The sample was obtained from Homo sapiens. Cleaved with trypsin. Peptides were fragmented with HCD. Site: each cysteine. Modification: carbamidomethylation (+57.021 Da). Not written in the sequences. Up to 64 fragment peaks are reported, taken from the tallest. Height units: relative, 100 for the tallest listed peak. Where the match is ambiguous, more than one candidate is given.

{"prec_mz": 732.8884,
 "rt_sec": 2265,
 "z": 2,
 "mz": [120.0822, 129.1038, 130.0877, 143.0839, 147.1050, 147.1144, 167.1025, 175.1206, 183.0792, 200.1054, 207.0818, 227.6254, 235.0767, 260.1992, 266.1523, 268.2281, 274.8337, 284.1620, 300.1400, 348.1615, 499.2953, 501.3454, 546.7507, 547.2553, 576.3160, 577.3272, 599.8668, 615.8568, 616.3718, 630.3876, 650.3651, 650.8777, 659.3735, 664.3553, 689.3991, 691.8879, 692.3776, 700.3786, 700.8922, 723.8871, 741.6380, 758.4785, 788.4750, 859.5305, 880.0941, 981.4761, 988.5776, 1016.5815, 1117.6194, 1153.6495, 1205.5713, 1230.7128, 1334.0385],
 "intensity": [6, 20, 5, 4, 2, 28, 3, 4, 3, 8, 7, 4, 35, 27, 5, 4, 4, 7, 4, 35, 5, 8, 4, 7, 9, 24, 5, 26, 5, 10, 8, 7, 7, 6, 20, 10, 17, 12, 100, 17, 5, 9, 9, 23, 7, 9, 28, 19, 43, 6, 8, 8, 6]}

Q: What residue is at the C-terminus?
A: Lysine, i.e. K.

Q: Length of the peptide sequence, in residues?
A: It contains 12 residues.

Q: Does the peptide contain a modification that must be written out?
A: Affirmative: oxidation on M1.

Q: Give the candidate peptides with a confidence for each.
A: M[+15.9949]SLEETKEQILK
Match confidence: 0.99

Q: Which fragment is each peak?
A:
129.1038 → y1-18
130.0877 → y1-17
147.1144 → y1
207.0818 → a2
235.0767 → b2
260.1992 → y2
284.1620 → b3-64
348.1615 → b3
499.2953 → int KEQI
501.3454 → y4
546.7507 → b9^2
615.8568 → y10^2
630.3876 → y5
650.3651 → y11-18^2
659.3735 → y11^2
700.8922 → precursor-64^2
723.8871 → precursor-18^2
758.4785 → y6
859.5305 → y7
988.5776 → y8
1117.6194 → y9
1205.5713 → b10
1230.7128 → y10